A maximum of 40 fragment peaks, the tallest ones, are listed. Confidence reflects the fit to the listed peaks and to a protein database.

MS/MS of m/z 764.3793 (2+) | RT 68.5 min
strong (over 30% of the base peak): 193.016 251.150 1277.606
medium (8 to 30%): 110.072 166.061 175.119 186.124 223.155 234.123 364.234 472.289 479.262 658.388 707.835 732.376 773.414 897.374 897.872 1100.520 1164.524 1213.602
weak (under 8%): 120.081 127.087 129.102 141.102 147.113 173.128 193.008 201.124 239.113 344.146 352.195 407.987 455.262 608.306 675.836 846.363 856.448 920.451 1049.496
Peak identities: 251.150 = b2, 1277.606 = y11, 1164.524 = y10, 364.234 = b3, 658.388 = y6, 1213.602 = y11-CH4SO, 223.155 = a2, 110.072 = imm(H), 472.289 = y4, 175.119 = y1, 773.414 = y7, 707.835 = y12^2, 1100.520 = y10-CH4SO, 732.376 = parent-CH4SO^2, 479.262 = b4, 675.836 = y12-CH4SO^2, 920.451 = y8, 173.128 = int(TV-CO), 608.306 = b5, 1049.496 = y9, 201.124 = int(TV), 455.262 = y4-NH3, 856.448 = y8-CH4SO
Suggested sequence: LHIDEM[+15.9949]DSVPTVR - 99%
Mods: oxidation on M6; Calculated monoisotopic mass: 1526.7399 Da; Cleavages seen: 9 of 12; From protein: Vascular cell adhesion protein 1 (VCAM1, P19320); Protein positions: 199-211; Protein's organism: Homo sapiens; Measured neutral mass: 1526.744 Da; Residues the ladder does not order: S8-V9, P10-V12

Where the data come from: Organism(s): Homo sapiens. Sample conditions: extract: depleted plasma, basic reversed-phase peptide fraction; fraction: 4. The digesting enzyme was trypsin. Tandem mass spectra were obtained by HCD.